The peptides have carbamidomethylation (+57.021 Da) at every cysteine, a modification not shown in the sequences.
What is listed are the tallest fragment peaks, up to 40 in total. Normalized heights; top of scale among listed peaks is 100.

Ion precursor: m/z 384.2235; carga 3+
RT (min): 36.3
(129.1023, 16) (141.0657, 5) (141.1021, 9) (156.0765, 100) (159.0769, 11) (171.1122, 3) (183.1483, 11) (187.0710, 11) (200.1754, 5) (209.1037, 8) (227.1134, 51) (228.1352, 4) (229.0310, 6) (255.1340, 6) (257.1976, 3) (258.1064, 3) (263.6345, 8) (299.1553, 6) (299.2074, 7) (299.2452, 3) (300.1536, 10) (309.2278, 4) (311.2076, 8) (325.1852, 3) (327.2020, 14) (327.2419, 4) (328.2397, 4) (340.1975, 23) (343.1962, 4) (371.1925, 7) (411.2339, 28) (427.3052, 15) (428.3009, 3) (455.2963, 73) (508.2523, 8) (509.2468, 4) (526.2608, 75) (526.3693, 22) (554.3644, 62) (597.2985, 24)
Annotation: 156.0765: y1 +H; 227.1134: y2 +A; 340.1975: y3 +L; 411.2339: y4 +A; 526.2608: y5 +N[Deamidated]; 263.6345: y5 2+; 597.2985: y6 +A; 299.1553: y6 2+; 327.2419: b3 +KVV; 455.2963: b5 +AG; 554.3644: b6 +V; 209.1037: y2-H2O; 309.2278: b3-H2O; 200.1754: a2; 299.2452: a3; 427.3052: a5; 526.3693: a6; 159.0769: int. AN[Deamidated]-CO; 171.1122: int. VA; 187.0710: int. AN[Deamidated]; 228.1352: int. VAG; 258.1064: int. AN[Deamidated]A; 300.1536: int. N[Deamidated]AL; 327.2020: int. VVAG; 371.1925: int. AN[Deamidated]AL
Proposed peptide: KVVAGVAN[Deamidated]ALAH, 99%
Chemical formula: C51H87N15O15 | Precursor error: -1.7 ppm | Intensity explained: 86% | Bond coverage: 8 of 11 | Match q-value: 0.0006 | Measured neutral mass: 1149.649 Da

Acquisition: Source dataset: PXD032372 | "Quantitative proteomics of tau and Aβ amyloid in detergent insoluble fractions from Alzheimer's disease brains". The sample comes from Homo sapiens. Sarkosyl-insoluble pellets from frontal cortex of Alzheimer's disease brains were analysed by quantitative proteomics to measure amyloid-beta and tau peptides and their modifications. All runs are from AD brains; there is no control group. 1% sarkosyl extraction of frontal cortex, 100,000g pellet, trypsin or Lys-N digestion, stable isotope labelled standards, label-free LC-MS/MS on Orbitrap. The sample: material: frontal cortex; clinical group: Alzheimer's disease. Enzyme used for proteolysis: Lys-N. Acquisition: HCD on Orbitrap Eclipse.